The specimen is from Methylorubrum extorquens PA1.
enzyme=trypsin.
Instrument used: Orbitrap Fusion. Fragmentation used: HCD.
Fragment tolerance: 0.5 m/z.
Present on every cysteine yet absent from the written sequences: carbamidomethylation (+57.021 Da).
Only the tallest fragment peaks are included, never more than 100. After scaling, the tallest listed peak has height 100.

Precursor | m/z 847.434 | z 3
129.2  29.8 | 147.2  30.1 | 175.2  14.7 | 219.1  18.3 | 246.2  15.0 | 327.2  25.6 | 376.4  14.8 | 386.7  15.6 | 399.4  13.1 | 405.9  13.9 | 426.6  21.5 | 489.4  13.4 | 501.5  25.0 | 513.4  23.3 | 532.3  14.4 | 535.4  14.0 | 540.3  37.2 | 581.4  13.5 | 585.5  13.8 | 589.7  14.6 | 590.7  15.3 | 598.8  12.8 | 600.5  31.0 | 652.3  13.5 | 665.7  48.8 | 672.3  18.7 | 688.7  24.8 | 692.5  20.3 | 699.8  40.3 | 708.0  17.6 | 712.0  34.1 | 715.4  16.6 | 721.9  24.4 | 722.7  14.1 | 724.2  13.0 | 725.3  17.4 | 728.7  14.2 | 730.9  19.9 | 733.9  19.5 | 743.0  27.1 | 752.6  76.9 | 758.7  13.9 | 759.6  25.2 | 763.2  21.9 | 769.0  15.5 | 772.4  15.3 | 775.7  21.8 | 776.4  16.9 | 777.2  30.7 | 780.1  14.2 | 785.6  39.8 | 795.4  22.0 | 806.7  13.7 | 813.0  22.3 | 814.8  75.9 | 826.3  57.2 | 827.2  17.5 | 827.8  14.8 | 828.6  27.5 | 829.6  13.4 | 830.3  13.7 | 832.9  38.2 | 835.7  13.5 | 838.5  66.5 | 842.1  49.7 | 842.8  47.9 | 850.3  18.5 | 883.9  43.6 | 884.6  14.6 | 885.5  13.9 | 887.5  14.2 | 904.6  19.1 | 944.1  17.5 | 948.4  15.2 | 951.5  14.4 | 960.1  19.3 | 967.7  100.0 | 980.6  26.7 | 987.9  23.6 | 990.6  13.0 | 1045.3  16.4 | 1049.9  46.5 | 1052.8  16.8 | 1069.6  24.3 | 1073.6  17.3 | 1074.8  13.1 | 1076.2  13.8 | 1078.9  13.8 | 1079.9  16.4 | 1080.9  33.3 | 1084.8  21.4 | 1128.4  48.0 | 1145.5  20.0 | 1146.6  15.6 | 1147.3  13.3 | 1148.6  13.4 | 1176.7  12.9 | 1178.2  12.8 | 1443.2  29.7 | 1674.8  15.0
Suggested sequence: VSVSAYPEKHPEAASLDADIEALK
Confidence: 0.90
Other possibilities: nothing close
Mods: none | Chemical formula: C112H178N28O39 | Explained intensity: 24% | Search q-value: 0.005 | Protein match: Methylenetetrahydrofolate reductase (Mchl_1881, B7KV73) | Species: Methylorubrum extorquens
Annotated peaks: 147.2 y1, 699.8 y19+++, 721.9 y14++, 733.9 b14++, 752.6 y21+++, 759.6 y7, 777.2 b15++, 785.6 y22+++, 814.8 y23+++, 967.7 y18++, 1084.8 y20++, 1128.4 y21++, 1145.5 y11, 1146.6 y11 13C